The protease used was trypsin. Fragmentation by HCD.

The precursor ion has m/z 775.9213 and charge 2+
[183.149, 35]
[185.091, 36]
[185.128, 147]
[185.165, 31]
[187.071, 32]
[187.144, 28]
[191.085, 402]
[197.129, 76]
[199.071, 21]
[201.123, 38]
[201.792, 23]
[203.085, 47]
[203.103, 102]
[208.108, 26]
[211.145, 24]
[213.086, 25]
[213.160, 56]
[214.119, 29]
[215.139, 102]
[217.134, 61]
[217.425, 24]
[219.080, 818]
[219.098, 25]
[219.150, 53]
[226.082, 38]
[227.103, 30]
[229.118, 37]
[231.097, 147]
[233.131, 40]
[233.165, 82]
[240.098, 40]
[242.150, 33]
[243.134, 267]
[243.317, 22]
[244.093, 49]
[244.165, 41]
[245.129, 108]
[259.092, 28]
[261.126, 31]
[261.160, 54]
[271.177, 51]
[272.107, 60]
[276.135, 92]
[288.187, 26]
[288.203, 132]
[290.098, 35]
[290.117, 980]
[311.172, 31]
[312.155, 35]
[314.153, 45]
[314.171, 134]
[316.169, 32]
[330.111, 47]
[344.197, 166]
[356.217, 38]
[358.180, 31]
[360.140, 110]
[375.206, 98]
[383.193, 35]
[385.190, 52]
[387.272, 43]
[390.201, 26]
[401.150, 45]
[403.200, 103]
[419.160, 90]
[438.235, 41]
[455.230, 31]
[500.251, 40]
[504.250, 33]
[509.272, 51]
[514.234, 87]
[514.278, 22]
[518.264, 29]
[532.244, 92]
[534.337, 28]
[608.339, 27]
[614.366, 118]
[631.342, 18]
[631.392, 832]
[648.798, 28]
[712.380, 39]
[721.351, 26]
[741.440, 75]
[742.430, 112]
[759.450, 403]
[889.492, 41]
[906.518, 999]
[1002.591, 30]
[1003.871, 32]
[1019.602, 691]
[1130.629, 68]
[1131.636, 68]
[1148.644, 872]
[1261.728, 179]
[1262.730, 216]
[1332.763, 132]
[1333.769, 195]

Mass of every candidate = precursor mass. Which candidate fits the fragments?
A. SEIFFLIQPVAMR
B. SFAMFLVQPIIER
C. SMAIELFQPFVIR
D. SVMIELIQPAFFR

Choose C, SMAIELFQPFVIR. How many b and y ions match? 0 for A, 0 for B, 14 for C and 0 for D.

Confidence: almost certain, 99%
Annotated peaks:
- AI internal, 185.128
- VI-CO internal, 185.165
- a2, 191.085
- MA internal, 203.085
- VI internal, 213.160
- IE-CO internal, 215.139
- PF-CO internal, 217.134
- b2, 219.080
- LF-CO internal, 233.165
- IE internal, 243.134
- PF internal, 245.129
- LF internal, 261.160
- y2-NH3, 271.177
- b3-H2O, 272.107
- FQ internal, 276.135
- y2, 288.203
- b3, 290.117
- AIE internal, 314.171
- MAI internal, 316.169
- PFV internal, 344.197
- IEL internal, 356.217
- a4, 375.206
- b4-H2O, 385.190
- y3, 387.272
- ELF internal, 390.201
- b4, 403.200
- a5, 504.250
- b5-H2O, 514.234
- ELFQ internal, 518.264
- b5, 532.244
- y4, 534.337
- y5-NH3, 614.366
- y5, 631.392
- y6-NH3, 742.430
- y6, 759.450
- y7-NH3, 889.492
- y7, 906.518
- y8, 1019.602
- y9-H2O, 1130.629
- y9-H2O M+1, 1131.636
- y9, 1148.644
- y10, 1261.728
- y10 M+1, 1262.730
- y11, 1332.763
- y11 M+1, 1333.769